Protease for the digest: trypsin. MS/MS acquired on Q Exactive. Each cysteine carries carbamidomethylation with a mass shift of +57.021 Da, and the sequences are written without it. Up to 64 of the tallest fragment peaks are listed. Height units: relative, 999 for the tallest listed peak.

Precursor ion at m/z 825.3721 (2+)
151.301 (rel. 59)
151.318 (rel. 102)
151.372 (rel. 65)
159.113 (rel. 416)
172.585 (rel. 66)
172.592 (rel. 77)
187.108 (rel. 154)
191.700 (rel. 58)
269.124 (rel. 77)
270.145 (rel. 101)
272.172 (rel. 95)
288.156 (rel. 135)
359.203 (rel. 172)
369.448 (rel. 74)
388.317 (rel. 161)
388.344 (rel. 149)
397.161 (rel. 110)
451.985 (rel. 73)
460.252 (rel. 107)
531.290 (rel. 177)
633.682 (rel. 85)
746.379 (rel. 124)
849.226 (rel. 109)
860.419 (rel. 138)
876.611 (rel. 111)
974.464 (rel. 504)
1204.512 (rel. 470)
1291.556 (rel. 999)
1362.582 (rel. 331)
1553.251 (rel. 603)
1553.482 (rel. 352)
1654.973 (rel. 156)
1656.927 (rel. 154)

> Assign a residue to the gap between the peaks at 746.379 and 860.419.
Spacing 114.040 -> asparagine (N), residue mass 114.043.

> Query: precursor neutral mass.
1648.730 Da. Working: subtract the proton mass 1.00728 from the m/z, then multiply by 2.

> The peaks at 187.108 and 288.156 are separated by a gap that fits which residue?
The difference is 101.048, which corresponds to threonine (T), residue mass 101.048.

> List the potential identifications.
SVTASDDNNNTATSPR - 99%

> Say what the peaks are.
159.113 is a2; 187.108 is b2; 270.145 is b3-H2O; 272.172 is y2; 288.156 is b3; 359.203 is y3; 460.252 is y4; 531.290 is y5; 746.379 is y7; 860.419 is y8; 974.464 is y9; 1204.512 is y11; 1291.556 is b13; 1362.582 is y13

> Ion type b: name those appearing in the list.
b2, b3 and b13.

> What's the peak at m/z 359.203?
The signal at m/z 359.203 corresponds to y3, namely the last 3 residues (SPR), charge 1+.

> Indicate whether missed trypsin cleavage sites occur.
None.

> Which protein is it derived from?
OmpA family protein (FUT82_09680, A0AAE6ITW8, Treponema phagedenis), residues 442 to 457; number of other genes with the same peptide: 1.